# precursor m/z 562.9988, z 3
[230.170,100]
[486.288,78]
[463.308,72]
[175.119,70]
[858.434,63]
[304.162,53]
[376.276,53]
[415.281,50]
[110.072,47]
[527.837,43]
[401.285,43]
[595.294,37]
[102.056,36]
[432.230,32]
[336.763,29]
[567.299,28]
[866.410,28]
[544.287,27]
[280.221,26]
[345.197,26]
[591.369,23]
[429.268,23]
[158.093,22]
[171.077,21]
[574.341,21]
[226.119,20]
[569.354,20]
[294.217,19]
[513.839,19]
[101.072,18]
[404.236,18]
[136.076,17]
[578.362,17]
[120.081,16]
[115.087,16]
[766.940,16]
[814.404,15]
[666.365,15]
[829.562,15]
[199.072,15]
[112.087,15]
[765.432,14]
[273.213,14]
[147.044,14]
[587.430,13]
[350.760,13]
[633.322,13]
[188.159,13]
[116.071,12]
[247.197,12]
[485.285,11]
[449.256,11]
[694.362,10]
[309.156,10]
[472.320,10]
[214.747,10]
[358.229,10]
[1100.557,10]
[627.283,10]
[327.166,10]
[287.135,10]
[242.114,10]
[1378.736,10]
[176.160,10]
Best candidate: [TMT6plex]-K[TMT6plex]LEPQTVEER
How sure: almost certain
Modifications: a TMT 6/10/11-plex tag on the N-terminus and a TMT 6/10/11-plex tag on K1
Molecular formula: C68[13C]8H129N17[15N]2O23
Bond coverage: 7 of 9
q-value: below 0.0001
From protein: Obscurin (Obscn, A2AAJ9)
Organism: Mus musculus
Order not shown by the fragments: P4-Q5, V7-E8
Peak identities:
101.072	imm(Q)
102.056	imm(E)
112.087	imm(R-NH3)
158.093	y1-NH3
175.119	y1
230.170	whole tag
287.135	y2-NH3
294.217	b1++
304.162	y2
309.156	int PQT-H2O
327.166	int PQT
350.760	b2++
415.281	b3++
527.837	b5++
569.354	b6-H2O++
578.362	b6++
587.430	b1
633.322	y5
829.562	b3
858.434	y7
1100.557	y9

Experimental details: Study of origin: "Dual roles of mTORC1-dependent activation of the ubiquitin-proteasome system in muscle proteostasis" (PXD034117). Material from Mus musculus was analysed. The sample: material: skeletal muscle. Protease: trypsin. Mass spectrometer: Q Exactive HF.